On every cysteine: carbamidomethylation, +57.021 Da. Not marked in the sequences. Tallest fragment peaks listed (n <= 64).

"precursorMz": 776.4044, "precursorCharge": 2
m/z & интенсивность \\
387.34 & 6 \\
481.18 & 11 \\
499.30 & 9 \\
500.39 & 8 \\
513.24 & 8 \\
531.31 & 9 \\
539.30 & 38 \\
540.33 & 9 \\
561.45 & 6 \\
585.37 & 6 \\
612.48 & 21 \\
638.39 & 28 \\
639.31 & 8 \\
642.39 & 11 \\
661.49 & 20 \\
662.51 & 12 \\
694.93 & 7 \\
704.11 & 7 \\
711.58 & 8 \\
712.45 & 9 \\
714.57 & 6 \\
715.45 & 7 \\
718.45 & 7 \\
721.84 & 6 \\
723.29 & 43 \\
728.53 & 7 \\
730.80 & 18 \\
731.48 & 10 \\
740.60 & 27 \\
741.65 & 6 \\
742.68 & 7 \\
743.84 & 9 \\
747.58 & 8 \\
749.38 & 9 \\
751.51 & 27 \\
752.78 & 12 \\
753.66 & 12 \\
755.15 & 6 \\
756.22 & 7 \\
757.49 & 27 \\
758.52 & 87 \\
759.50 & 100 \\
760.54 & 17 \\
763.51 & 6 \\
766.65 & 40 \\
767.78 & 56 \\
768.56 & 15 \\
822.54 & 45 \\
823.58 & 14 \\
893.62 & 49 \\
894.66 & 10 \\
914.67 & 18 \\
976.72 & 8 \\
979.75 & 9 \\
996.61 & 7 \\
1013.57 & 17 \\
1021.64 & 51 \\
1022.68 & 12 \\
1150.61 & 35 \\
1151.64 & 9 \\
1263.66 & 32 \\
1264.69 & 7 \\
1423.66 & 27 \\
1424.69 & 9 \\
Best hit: KCLEQAALVNYSR
Reliability: 99%
Mods: only the fixed ones
Formula: C66H110N20O21S
Theoretical neutral mass: 1550.7875 Da
Error: +4.3 ppm
Explained intensity: 46%
Cleavages seen: 9 of 12
Organism: Mus musculus
Marked peaks:
* 539.30 = y4
* 638.39 = y5
* 751.51 = y6
* 822.54 = y7
* 893.62 = y8
* 1021.64 = y9
* 1150.61 = y10
* 1263.66 = y11
* 1423.66 = y12
* 531.31 = b4
* 914.67 = b8
* 1013.57 = b9
* 513.24 = b4-H2O
* 642.39 = b5-NH3
* 996.61 = b9-NH3
* 712.45 = b6-H2O or y12(2+)
* 767.78 = parent-H2O(2+)
* 540.33 = y4 M+1
* 639.31 = y5 M+1
* 823.58 = y7 M+1
* 894.66 = y8 M+1
* 1022.68 = y9 M+1
* 1151.64 = y10 M+1
* 1264.69 = y11 M+1
* 1424.69 = y12 M+1

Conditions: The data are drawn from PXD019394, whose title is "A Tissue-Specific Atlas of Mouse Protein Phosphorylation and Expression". The sample derives from Mus musculus. Conditions of this sample: run type: fraction series; material: brain; extract: whole proteome, in-gel tryptic digest; fraction: 4. Enzymatic digestion was performed using trypsin. Instrument: LTQ Orbitrap (fragmentation by CID). Fragment masses are of low resolution, good to about 0.5 m/z.